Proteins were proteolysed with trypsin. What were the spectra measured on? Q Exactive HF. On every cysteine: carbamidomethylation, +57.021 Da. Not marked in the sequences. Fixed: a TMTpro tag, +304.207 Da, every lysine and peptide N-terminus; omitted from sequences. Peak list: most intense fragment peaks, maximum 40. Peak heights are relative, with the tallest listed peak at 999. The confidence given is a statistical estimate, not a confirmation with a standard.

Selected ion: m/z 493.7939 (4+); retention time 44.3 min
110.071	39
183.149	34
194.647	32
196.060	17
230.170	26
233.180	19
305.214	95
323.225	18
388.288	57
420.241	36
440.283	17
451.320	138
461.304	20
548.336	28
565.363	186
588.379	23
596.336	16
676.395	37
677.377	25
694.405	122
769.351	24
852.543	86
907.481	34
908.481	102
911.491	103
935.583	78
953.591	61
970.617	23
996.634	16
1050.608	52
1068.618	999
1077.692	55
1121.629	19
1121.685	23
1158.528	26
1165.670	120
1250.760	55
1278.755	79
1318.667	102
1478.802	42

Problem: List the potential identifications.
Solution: DKTDPLENK (0.99)

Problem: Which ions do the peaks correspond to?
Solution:
cleaved tag 305.214
b1 420.241
y1 451.320
y2-NH3 548.336
y2 565.363
y3-H2O 676.395
y3-NH3 677.377
y3 694.405
b2 852.543
b3-H2O 935.583
b3 953.591
b4-H2O 1050.608
b4 1068.618
b5 1165.670
a6 1250.760
b6 1278.755

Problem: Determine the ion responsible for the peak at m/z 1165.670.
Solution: m/z 1165.670 = b5; the first 5 residues (DKTDP), charge 1+.